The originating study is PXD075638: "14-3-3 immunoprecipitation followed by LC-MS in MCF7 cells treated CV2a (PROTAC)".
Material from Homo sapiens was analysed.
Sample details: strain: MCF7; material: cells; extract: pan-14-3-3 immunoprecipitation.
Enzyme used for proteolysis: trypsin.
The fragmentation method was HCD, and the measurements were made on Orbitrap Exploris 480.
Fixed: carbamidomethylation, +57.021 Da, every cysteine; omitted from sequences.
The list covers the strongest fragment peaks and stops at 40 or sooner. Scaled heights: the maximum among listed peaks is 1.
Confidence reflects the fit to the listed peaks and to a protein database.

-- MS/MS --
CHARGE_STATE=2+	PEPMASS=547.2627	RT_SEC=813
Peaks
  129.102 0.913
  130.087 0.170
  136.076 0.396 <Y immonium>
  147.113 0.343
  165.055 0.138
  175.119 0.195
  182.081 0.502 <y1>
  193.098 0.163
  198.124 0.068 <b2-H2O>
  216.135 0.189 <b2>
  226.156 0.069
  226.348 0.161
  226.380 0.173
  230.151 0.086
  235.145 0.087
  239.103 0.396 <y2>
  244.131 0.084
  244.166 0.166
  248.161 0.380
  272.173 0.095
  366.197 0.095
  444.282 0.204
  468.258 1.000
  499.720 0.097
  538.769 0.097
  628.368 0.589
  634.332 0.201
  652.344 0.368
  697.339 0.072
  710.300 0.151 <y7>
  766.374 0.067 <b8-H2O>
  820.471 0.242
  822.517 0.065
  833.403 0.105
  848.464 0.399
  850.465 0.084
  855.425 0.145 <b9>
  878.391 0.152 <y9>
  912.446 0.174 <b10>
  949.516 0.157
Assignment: SKPAPSESAGY [99%]
Bonds covered: 4 of 10; Taxon: Homo sapiens; Observed mass: 1092.511 Da; Peptide ends: one end was not made by the enzyme; Order not fixed by the main ion series: S1-K2, P3-A4, P5-A9